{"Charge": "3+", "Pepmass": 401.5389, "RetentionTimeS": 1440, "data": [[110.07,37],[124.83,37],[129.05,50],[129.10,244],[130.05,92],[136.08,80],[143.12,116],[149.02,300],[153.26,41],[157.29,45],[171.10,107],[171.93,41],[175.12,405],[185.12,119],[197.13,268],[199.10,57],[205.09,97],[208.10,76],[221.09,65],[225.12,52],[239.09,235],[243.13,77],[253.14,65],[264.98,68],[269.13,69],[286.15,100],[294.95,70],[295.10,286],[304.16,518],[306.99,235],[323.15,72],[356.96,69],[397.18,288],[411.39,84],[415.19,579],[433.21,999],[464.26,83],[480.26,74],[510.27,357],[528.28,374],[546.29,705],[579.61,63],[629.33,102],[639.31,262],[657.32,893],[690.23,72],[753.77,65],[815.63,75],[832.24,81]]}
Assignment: Q(+0.98)RELEIEER [near certain]
PTMs: deamidation on Q1
Monoisotopic mass: 1201.5939 Da
Mass error: +0.8 ppm
Matched intensity: 63%
Cleavages seen: 7 of 8
Neutral mass: 1201.595 Da
Ion assignments: 175.12 [y1]; 199.10 [b3-H2O 2+]; 208.10 [b3 2+]; 225.12 [int(EL-H2O)]; 243.13 [int(EL)]; 269.13 [b2-NH3]; 286.15 [b2]; 304.16 [y2]; 397.18 [b3-H2O]; 415.19 [b3]; 433.21 [y3]; 510.27 [b4-H2O]; 528.28 [b4]; 546.29 [y4]; 629.33 [a5]; 639.31 [b5-H2O]; 657.32 [b5]

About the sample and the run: The sample under study is from Homo sapiens. The proteins underwent trypsin digestion. The experiment used HCD for fragmentation.